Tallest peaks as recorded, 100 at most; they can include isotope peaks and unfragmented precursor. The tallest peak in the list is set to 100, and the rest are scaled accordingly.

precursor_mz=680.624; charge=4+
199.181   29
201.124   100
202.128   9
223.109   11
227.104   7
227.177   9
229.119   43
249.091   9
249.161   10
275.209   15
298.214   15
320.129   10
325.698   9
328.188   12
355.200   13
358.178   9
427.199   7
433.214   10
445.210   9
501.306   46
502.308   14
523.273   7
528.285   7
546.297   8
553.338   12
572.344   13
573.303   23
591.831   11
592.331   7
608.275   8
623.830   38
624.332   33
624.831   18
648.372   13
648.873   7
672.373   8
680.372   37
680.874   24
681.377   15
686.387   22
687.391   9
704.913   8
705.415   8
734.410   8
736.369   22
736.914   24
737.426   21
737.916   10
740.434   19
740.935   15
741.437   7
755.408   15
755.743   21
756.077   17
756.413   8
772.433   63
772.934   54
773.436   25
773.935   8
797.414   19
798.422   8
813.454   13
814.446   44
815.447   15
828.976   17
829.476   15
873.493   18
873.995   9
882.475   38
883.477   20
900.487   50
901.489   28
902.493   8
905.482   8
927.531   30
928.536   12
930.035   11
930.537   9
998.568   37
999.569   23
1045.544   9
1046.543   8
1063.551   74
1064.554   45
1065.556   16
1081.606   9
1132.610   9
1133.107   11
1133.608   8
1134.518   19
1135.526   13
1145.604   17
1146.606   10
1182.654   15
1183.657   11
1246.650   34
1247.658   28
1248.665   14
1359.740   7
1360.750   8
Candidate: DLVKPPYSYIALITM[+15.9949]AIQNAPEKK - 99%
Modifications: oxidation on M15
Elemental formula: C125H203N29O36S
Matched intensity: 86%
Bonds covered: 20 of 23
Source protein: Forkhead box protein C2 (FOXC2, Q99958)
Order not shown by the fragments: D1-L2, P21-E22
Identified fragments:
199.181: int LI-CO
201.124: a2
202.128: a2 13C
227.104: int PE
227.177: int LI
229.119: b2
249.091: int TM[+15.9949]
275.209: y2
298.214: int IAL
320.129: int TM[+15.9949]A
325.698: b6(2+)
328.188: b3
355.200: int PEK
358.178: int PPY
433.214: int ITM[+15.9949]A
445.210: int PPYS
501.306: y4
502.308: y4 13C
523.273: b9-H2O(2+)
553.338: b5
572.344: y5
573.303: y10(2+)
591.831: y11-CH4SO(2+)
592.331: y11-CH4SO(2+) 13C
608.275: int PPYSY
623.830: y11(2+)
624.332: y11(2+) 13C
624.831: y11(2+) 13C2
672.373: b12-NH3(2+)
686.387: y6
687.391: y6 13C
704.913: y13-CH4SO(2+)
705.415: y13-CH4SO(2+) 13C
736.914: y13(2+)
737.426: b13(2+)
740.434: y14-CH4SO(2+)
740.935: y14-CH4SO(2+) 13C
741.437: y14-CH4SO(2+) 13C2
755.408: y20(3+)
755.743: y20(3+) 13C
756.077: y20(3+) 13C2
756.413: y20(3+) 13C3
772.433: y14(2+)
772.934: y14(2+) 13C
773.436: y14(2+) 13C2
773.935: y14(2+) 13C3
797.414: y7-NH3
798.422: y7-NH3 13C
813.454: b7
814.446: y7
815.447: y7 13C
828.976: y15(2+)
829.476: y15(2+) 13C
882.475: b8-H2O
883.477: b8-H2O 13C
900.487: b8
901.489: b8 13C
902.493: b8 13C2
927.531: y8
928.536: y8 13C
998.568: y9
999.569: y9 13C
1045.544: b9-H2O
1046.543: b9-H2O 13C
1063.551: b9
1064.554: b9 13C
1065.556: b9 13C2
1081.606: y10-CH4SO
1132.610: y20(2+)
1133.107: y20(2+) 13C
1133.608: y20(2+) 13C2
1145.604: y10
1146.606: y10 13C
1182.654: y11-CH4SO
1183.657: y11-CH4SO 13C
1246.650: y11
1247.658: y11 13C
1248.665: y11 13C2
1359.740: y12
1360.750: b12

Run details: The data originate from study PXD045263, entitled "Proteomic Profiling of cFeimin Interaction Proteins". Sample species: Homo sapiens. Sample conditions: strain: HSkMC; material: skeletal muscle cells; genotype: overexpression of Flag-tagged cFeimin; treatment: adenoviral infection; bait Flag-cFeimin; time: 48 h differentiation; extract: anti-Flag (DYKDDDK) agarose pull-down; fraction: gel region 50-75 kDa. The proteins underwent trypsin digestion. Acquisition: HCD on Orbitrap Fusion.